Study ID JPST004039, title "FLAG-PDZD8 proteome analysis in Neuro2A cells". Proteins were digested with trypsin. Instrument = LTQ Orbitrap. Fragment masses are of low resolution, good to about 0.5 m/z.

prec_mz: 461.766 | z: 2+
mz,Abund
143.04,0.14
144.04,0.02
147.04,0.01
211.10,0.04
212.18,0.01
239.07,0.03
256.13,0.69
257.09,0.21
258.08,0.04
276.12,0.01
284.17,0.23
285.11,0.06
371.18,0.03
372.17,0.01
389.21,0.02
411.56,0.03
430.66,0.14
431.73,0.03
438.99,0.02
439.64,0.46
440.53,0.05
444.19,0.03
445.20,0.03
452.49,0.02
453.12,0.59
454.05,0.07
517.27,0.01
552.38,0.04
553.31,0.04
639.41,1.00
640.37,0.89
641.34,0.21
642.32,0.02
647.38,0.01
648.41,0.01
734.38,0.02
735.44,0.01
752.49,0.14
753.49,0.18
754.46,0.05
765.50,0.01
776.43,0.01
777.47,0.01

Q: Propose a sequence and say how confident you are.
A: {"(cam)-LLSYLEK": "fairly confident"}

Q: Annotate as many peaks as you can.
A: 639.41 is y5, 256.13 is a2, 453.12 is prec-18^2+, 284.17 is b2, 752.49 is y6, 143.04 is a1, 552.38 is y4, 389.21 is y3